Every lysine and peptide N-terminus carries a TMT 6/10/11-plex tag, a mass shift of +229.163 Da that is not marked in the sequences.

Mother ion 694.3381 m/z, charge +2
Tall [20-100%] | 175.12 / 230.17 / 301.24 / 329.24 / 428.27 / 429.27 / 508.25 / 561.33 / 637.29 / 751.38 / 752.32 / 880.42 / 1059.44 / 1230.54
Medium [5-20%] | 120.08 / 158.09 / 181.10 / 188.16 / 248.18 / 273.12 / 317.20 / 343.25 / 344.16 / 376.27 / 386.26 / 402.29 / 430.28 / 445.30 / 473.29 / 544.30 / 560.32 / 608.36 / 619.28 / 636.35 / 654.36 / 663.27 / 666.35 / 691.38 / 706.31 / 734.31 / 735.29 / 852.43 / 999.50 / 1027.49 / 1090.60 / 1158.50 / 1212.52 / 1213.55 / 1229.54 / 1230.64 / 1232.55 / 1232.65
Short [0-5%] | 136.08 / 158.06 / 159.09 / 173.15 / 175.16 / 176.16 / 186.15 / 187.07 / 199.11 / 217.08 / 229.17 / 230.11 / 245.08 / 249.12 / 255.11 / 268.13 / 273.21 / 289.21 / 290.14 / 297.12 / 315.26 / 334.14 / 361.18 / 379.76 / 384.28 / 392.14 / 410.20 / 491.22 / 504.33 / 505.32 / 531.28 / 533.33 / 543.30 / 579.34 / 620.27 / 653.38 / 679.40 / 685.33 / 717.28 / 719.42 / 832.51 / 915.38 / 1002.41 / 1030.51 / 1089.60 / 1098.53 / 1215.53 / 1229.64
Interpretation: VGSYDEFADR (prob. 0.99)
Mods: only the fixed ones; Molecular formula: C58[13C]4H91N14[15N]O21; Calculated monoisotopic mass: 1386.6618 Da; Error: -0.1 ppm; Matched intensity: 62%; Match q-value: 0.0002; Order not fixed by the main ion series: none
Annotation:
120.08  immonium F
136.08  immonium Y
158.09  y1-NH3
175.12  y1
187.07  AD internal
217.08  DE-CO internal
230.17  cleaved tag
245.08  DE internal
273.12  y2-NH3
290.14  y2
301.24  a1
329.24  b1
334.14  FAD internal
344.16  y3-NH3
361.18  y3
386.26  b2
392.14  DEF internal
445.30  a3
473.29  b3
491.22  y4-NH3
508.25  y4
608.36  a4
619.28  y5-H2O
620.27  y5-NH3
636.35  b4
637.29  y5
685.33  p-H2O++
734.31  y6-H2O
735.29  y6-NH3
751.38  b5
752.32  y6
852.43  a6
880.42  b6
915.38  y7
999.50  a7
1002.41  y8
1027.49  b7
1059.44  y9
1098.53  b8
1213.55  b9

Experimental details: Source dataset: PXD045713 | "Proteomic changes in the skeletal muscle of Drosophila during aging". The specimen is from Drosophila melanogaster. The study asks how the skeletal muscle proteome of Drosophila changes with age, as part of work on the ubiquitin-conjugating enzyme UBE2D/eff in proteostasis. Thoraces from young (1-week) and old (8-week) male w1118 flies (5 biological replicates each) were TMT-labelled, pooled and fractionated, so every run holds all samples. Recorded for this sample: run type: fraction series; strain: w1118; material: thorax (skeletal muscle), male; mixed conditions: age 1 week and 8 weeks; fraction: 2. Proteolysis: trypsin. Acquisition details: instrument Orbitrap Fusion, fragmentation HCD.